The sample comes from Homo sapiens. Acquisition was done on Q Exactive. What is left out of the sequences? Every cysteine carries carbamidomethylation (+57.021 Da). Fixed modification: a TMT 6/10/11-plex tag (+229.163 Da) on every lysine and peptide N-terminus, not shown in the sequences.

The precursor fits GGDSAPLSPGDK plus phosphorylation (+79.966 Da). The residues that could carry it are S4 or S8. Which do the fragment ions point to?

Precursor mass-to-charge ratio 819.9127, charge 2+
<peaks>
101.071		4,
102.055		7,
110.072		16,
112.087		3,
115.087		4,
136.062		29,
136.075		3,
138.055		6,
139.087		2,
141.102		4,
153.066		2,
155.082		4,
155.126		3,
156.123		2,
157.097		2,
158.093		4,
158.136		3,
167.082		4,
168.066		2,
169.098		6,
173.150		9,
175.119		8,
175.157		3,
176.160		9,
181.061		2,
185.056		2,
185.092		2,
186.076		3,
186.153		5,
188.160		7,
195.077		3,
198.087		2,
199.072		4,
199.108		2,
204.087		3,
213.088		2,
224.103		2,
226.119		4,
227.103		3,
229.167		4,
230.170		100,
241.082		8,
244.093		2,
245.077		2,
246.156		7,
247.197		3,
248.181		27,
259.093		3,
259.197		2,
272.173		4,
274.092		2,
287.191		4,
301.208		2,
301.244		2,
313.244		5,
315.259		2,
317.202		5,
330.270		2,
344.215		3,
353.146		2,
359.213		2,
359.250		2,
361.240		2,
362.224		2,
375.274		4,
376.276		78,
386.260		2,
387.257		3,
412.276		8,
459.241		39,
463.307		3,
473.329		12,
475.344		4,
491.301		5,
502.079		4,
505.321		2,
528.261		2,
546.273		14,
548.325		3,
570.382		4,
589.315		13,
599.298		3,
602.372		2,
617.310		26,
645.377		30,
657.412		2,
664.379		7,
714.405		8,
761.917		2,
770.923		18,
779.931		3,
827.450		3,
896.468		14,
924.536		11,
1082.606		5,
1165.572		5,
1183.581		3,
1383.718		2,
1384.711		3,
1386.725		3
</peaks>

The ion evidence from b4 at 546.273 and b5 at 617.310 matches a modified S8 and not a modification on S4. It sits on S8: GGDSAPLS(+79.97)PGDK.

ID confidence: 99%
Explained peaks: y1 (376.276) | y2 (491.301) | y3 (548.325) | y4 (645.377) | b1 (287.191) | b2 (344.215) | b3 (459.241) | b4 (546.273) | b5 (617.310) | b7 (827.450) | y1-17 (359.250) | y5-98 (714.405) | y7-98 (924.536) | y9-98 (1082.606) | b4-18 (528.261) | b5-18 (599.298) | b8-98 (896.468) | b11-98 (1165.572) | a1 (259.197) | a5 (589.315) | prec-98^2 (770.923) | tag ion (230.170)